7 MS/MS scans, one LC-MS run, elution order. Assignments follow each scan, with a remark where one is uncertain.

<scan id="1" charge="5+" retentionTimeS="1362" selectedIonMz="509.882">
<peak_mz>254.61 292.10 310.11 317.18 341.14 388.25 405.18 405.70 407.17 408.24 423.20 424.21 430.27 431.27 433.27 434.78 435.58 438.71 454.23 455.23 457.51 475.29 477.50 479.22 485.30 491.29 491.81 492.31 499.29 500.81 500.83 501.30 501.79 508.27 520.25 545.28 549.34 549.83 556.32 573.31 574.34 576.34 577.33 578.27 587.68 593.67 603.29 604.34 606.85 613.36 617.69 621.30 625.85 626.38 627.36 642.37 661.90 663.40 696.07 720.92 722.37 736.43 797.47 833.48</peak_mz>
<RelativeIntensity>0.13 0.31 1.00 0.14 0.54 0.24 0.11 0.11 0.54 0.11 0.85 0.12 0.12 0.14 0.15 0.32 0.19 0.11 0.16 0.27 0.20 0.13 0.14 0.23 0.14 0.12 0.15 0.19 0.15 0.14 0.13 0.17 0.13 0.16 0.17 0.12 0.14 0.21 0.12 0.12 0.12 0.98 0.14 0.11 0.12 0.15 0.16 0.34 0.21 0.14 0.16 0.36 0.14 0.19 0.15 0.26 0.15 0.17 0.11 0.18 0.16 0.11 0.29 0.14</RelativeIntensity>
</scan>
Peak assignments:
388.25 y4
475.29 y5 +S
576.34 y6 +T
736.43 y14^2
491.29 y14^3
642.37 y18^3
310.11 b3 +GDH
423.20 b4 +I
520.25 b5 +P
621.30 b6 +T
292.10 b3-18
405.18 b4-18
603.29 b6-18
341.14 internal-PQD
430.27 internal-TSKL
454.23 internal-PQDL
Top hit: GDHIPTPQDLPQRKSSLVTSKLAG - 90%
Modified residues: none
Matched intensity: 41%
Bond coverage: 8 of 23
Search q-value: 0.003

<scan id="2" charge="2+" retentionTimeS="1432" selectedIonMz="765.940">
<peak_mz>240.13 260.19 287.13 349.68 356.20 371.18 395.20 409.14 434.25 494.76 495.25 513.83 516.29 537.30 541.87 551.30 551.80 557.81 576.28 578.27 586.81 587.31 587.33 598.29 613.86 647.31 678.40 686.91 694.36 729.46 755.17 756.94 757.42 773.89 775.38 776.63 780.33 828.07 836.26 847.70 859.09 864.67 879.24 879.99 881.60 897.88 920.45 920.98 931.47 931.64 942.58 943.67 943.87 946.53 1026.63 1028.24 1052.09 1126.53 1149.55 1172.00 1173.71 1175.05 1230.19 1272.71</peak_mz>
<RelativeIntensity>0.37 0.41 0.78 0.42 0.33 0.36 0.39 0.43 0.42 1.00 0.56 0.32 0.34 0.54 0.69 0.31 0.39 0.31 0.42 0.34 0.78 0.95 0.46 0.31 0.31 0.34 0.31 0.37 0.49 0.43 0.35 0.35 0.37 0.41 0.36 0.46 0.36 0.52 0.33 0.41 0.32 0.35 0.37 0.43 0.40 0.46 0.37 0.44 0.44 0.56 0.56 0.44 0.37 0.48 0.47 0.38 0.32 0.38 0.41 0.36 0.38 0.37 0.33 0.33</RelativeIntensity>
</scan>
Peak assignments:
260.19 y2 +LK
1026.63 y10
513.83 y10^2
1173.71 y11 +F
686.91 y13^2 +QA
287.13 b3 +ASQ
576.28 b6 +AFA
647.31 b7 +A
775.38 b8 +Q
931.47 b9 +R
494.76 b10^2 +G
551.30 b11^2 +L
586.81 b12^2 +A
678.40 y13-17^2
756.94 precursor-18^2
757.42 precursor-17^2
356.20 internal-AQR
587.31 b12^2 13C
Top hit: ASQAFAAQRGLAVLK - 99%
Modified residues: none
Matched intensity: 32%
Bond coverage: 12 of 14
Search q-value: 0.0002

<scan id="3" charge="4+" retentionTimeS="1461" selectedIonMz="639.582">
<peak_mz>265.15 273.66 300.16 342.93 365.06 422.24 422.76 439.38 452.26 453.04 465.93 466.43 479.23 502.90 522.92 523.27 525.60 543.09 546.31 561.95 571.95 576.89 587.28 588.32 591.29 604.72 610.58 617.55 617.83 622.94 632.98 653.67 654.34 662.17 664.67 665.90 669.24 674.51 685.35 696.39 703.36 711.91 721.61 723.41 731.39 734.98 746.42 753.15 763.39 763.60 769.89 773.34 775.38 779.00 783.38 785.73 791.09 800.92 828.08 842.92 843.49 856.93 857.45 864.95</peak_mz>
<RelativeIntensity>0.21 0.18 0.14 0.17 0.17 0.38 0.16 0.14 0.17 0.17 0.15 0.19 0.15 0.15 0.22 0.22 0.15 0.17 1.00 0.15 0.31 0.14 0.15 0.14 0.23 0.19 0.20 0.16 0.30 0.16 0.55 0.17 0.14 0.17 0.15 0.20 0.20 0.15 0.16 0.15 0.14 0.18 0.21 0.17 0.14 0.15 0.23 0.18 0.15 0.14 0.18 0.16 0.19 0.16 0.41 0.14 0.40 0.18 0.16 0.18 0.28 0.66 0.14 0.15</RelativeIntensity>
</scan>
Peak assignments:
546.31 y4
273.66 y4^2
746.42 y6 +SL
843.49 y7 +P
422.24 y7^2
864.95 y15^2
791.09 y21^3
696.39 b7
783.38 b15^2
856.93 b16^2 +F
632.98 b18^3 +PS
265.15 y4-17^2
Top hit: SPAARVNMEAGTRSHFPSLPQRF-(amid) - 90%
Modified residues: amidation on the C-terminus
Matched intensity: 34%
Bond coverage: 8 of 22
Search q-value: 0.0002

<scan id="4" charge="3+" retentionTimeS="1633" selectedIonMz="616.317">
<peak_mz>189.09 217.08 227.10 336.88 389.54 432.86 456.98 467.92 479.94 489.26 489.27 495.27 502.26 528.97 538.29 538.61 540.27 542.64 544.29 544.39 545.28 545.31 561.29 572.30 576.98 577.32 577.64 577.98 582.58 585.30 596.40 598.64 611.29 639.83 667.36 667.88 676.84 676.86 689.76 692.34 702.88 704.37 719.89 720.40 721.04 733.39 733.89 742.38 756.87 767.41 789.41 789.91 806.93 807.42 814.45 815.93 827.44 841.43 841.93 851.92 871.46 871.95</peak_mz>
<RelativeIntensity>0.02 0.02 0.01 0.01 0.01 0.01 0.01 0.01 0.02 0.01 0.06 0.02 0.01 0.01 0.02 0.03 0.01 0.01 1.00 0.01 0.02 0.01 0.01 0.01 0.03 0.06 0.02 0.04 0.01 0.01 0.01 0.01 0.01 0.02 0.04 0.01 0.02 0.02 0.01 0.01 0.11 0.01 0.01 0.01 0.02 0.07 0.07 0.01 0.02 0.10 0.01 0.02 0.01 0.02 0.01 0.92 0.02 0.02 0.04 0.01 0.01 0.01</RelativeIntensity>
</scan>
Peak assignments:
667.36 y11^2
702.88 y12^2 +A
767.41 y13^2 +E
815.93 y14^2 +P
544.29 y14^3
217.08 b2 +SE
692.34 b12^2
841.43 b15^2 +QGL
806.93 y14-18^2
807.42 y14-17^2
871.95 y15-17^2
189.09 a2
841.93 b15^2 13C
Top hit: SEPEAVSERREIQGLF - 90%
Modified residues: none
Matched intensity: 72%
Bond coverage: 6 of 15
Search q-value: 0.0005

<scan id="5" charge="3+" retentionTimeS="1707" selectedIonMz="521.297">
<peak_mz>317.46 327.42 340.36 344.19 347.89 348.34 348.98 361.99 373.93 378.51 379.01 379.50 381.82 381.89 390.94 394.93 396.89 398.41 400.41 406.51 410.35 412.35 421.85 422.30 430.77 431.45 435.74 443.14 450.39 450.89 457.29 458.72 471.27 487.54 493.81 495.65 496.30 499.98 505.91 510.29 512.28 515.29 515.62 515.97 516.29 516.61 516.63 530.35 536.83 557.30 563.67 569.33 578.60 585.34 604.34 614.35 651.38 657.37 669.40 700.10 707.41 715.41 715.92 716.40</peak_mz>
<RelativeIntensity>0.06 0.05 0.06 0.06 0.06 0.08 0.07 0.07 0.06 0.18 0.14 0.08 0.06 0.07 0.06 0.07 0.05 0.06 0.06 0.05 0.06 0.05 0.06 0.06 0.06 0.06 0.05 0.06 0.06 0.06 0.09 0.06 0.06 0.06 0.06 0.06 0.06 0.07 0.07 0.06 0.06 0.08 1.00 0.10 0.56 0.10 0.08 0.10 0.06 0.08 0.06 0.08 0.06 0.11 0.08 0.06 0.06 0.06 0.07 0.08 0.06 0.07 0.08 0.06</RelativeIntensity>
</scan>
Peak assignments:
344.19 b3 +TKN
604.34 b5 +LF
493.81 b8^2 +LIR
715.41 b12^2
515.29 precursor-18^3
515.62 precursor-17^3
471.27 internal-RVNT
530.35 internal-FLIR
715.92 b12^2 13C
Top hit: TKNLFLIRVNTEN - 90%
Modified residues: none
Matched intensity: 27%
Bond coverage: 4 of 12
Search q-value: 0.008

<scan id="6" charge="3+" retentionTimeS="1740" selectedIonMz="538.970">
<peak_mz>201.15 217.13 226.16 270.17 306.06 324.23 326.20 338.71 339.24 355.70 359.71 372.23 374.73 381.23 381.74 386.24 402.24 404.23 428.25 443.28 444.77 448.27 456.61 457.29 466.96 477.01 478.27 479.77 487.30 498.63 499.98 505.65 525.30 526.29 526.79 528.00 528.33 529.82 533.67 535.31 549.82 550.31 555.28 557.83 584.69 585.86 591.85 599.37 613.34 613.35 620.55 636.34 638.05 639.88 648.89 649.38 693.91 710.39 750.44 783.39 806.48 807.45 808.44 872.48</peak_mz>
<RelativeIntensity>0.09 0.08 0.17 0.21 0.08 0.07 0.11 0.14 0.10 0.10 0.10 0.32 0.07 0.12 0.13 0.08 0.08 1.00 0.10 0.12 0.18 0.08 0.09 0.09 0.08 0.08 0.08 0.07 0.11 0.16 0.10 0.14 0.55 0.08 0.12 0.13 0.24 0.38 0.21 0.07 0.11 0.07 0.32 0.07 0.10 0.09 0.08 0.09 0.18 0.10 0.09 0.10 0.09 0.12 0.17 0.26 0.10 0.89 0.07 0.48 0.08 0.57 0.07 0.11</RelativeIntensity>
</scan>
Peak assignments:
526.29 b5
613.34 b6 +S
710.39 b7 +P
807.45 b8 +P
Top hit: LLNGQSPPGKPEIHK - 25%; TRRFVGHTKDVLSV - 15%

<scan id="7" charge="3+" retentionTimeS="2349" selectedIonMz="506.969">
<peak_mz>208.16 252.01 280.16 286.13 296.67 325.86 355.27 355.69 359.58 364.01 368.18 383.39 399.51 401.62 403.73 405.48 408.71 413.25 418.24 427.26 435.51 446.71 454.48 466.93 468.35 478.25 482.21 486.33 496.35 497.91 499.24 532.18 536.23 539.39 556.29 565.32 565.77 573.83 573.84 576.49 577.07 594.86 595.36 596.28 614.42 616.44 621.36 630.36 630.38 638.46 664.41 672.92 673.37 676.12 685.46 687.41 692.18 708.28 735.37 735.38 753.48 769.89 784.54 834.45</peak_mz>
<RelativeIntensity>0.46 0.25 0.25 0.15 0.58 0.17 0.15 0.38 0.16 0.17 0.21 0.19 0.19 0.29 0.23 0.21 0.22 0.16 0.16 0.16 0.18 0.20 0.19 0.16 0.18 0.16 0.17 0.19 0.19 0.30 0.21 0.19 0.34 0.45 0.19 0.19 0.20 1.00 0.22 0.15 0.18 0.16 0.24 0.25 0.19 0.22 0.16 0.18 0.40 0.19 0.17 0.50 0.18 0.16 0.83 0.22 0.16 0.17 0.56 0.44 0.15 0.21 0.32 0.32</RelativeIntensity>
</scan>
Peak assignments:
486.33 y4
614.42 y5 +K
685.46 y6 +A
784.54 y7 +V
735.37 b7
368.18 b7^2
573.83 b11^2
630.38 b12^2 +L
408.71 b8-18^2
565.32 b11-17^2
355.27 internal-KLL
468.35 internal-KLLL
Top hit: AKYGSLDVAKLLLQ - 90%
Modified residues: none
Matched intensity: 27%
Bond coverage: 6 of 13
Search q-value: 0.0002

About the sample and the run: Sample: Mus musculus. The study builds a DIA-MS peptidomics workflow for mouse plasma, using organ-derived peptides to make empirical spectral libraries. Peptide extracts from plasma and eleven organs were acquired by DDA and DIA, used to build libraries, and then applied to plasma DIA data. Sample conditions: material: cerebellum; extract: endogenous peptide extract. There was no protease digestion in this experiment. What were the spectra measured on? timsTOF HT.